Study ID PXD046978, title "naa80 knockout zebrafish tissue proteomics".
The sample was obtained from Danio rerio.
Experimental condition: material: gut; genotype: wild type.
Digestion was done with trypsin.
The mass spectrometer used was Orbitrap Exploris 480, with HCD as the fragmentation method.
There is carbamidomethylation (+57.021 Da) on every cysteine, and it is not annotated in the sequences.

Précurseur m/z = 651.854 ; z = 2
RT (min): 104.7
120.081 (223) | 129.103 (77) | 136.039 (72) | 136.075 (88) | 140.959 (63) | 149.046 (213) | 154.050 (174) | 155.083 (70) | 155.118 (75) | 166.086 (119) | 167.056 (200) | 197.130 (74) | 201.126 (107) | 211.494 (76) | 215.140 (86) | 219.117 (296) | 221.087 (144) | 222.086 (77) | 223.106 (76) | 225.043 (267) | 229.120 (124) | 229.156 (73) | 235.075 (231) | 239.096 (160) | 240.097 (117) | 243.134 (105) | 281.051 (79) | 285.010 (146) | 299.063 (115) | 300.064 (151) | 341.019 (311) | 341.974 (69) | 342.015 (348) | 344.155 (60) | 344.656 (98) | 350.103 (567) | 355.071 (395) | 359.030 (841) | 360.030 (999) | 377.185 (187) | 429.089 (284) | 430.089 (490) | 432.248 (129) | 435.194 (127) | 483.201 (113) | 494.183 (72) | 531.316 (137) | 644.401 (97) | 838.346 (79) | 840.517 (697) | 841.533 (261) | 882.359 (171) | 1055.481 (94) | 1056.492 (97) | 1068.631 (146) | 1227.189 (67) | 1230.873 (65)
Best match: SM[+15.9949]DLPVLVGDLK, 0.99
Modifications: oxidation on M2
Formula: C57H99N13O19S
Calculated monoisotopic mass: 1301.6901 Da
Backbone bonds with an ion: 6 of 11
Source protein: Harmonin isoform X1 (ush1c, A0AC58IVI5)
Species: Danio rerio
Measured neutral mass: 1301.693 Da
Peptide ends: one end was not made by the enzyme
Order not shown by the fragments: S1-M2, P5-V6, G9-K12
Peak identities: 432.248 = y4; 531.316 = y5; 644.401 = y6; 840.517 = y8; 1068.631 = y10; 235.075 = b2; 350.103 = b3; 129.103 = y1-18